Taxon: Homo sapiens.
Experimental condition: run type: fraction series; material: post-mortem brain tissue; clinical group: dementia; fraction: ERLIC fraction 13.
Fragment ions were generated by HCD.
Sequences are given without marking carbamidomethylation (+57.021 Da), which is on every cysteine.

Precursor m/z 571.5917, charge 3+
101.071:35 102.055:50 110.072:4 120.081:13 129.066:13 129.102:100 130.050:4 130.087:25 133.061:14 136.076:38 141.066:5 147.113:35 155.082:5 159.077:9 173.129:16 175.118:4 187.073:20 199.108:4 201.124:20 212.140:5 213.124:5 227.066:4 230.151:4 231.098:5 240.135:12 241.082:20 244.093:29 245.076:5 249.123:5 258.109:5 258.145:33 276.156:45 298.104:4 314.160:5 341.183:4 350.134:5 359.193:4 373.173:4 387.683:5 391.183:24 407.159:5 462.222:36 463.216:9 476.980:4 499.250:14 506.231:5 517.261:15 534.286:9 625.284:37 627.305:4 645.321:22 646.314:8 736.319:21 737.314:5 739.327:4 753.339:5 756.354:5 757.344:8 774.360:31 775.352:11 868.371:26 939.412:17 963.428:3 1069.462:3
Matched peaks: y1+ (147.11), y2+ (276.16), y3+ (391.18), y4+ (462.22), y5+ (625.28), y6+ (753.34), y7+ (868.37), y8+ (939.41), b2+ (230.15), b3+ (359.19), b5+ (517.26), b6+ (645.32), b7+ (774.36), b7++ (387.68), y1-H2O+ (129.10), y1-NH3+ (130.09), y2-H2O+ (258.15), y3-H2O+ (373.17), y6-NH3+ (736.32), b2-H2O+ (212.14), b2-NH3+ (213.12), b3-H2O+ (341.18), b5-H2O+ (499.25), b6-H2O+ (627.31), b6-H2O++ (314.16), b7-H2O+ (756.35), b7-NH3+ (757.34), internal-GT-H2O (141.07), internal-GT (159.08), internal-EG (187.07), internal-DE-H2O (227.07), internal-TE (231.10), internal-DQ (244.09), internal-DE (245.08), internal-QE (258.11), internal-YAD (350.13), internal-DQY (407.16), immonium Q (101.07), immonium E (102.06), immonium Y (136.08)
First choice: KTEGTQEADQYADEK, confident
PTMs: none
Explained intensity: 79%
Species: Homo sapiens
Neutral mass: 1711.753 Da